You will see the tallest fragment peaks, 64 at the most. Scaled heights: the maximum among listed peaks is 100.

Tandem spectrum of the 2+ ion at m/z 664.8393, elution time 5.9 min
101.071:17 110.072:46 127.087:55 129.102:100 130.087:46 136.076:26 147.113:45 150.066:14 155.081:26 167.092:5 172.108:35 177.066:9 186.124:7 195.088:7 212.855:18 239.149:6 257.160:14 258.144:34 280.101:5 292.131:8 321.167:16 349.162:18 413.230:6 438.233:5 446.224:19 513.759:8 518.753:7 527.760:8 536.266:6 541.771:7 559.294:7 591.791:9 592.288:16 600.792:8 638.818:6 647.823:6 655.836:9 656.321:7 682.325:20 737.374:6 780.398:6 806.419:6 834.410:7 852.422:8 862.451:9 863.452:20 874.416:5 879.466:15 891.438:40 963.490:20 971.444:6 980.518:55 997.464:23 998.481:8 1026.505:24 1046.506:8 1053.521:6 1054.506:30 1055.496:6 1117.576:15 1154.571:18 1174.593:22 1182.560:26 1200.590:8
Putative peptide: GPGHTVRGEYQK, probability 99%
Explained intensity: 76%; Order not fixed by the main ion series: G1-P2, R7-E9
Fragment matches: imm Q (101.071); imm H (110.072); a2 (127.087); y1-H2O (129.102); y1-NH3 (130.087); imm Y (136.076); y1 (147.113); b2 (155.081); internal GH-CO (167.092); internal GH (195.088); y2-H2O (257.160); y2-NH3 (258.144); internal YQ (292.131); a4 (321.167); b4 (349.162); y3 (438.233); b9^2 (446.224); b10-H2O^2 (518.753); b10^2 (527.760); y9^2 (559.294); b11^2 (591.791); p-H2O^2 (655.836); p-NH3^2 (656.321); y6 (780.398); y7-NH3 (862.451); a9 (863.452); b9-NH3 (874.416); y7 (879.466); b9 (891.438); y8-NH3 (963.490); y8 (980.518); a10 (1026.505); b10 (1054.506); y9 (1117.576); a11 (1154.571); y10 (1174.593); b11 (1182.560)

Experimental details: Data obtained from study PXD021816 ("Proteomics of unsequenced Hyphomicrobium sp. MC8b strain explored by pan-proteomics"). The sample derives from Hyphomicrobium sp. MC8b. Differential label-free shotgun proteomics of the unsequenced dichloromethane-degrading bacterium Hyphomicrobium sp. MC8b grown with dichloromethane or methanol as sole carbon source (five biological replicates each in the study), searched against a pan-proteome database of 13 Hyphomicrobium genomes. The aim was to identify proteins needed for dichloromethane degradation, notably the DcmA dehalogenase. Sample details: strain: MC8b; material: cells; medium: mineral minimal medium; time: exponential phase; genome: PRJEB40967. enzyme=trypsin. The measurements were made on Q Exactive HF.